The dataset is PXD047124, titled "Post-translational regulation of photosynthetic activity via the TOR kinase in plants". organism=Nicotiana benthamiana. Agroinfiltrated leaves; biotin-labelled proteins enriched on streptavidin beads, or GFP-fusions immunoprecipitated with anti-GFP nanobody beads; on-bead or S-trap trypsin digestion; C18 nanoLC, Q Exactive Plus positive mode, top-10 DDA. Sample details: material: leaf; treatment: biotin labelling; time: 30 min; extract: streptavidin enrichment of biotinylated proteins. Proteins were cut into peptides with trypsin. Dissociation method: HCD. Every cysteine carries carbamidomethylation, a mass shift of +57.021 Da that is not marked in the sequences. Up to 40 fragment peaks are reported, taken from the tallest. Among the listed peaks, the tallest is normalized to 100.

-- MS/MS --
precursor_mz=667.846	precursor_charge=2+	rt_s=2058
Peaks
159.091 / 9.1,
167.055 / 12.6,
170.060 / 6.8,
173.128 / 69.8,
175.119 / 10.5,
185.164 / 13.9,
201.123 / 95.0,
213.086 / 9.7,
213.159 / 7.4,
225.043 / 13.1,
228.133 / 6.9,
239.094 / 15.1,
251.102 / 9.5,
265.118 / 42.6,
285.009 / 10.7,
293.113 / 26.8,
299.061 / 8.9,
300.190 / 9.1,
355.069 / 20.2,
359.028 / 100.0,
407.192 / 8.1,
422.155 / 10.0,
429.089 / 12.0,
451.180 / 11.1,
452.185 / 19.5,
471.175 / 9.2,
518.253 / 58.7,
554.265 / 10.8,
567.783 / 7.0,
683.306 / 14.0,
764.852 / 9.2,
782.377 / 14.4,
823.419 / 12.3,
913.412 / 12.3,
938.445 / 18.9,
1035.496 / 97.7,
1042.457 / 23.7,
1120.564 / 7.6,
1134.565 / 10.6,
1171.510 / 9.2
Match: SIVPDEEFSLAK
Posterior probability: 0.90
Not ruled out: none found
Modifications: none
Molecular formula: C60H95N13O21
Matched intensity: 48%
Backbone bonds with an ion: 4 of 11
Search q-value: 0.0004
Observed mass: 1333.677 Da
Residues whose order the peaks leave open: S1-I2, E6-K12
Assigned peaks: 173.128 = a2; 185.164 = int(IV-CO); 201.123 = b2; 213.086 = int(PD); 213.159 = int(IV); 300.190 = b3; 471.175 = int(PDEE); 518.253 = y9++; 567.783 = y10++; 823.419 = y7; 938.445 = y8; 1035.496 = y9; 1134.565 = y10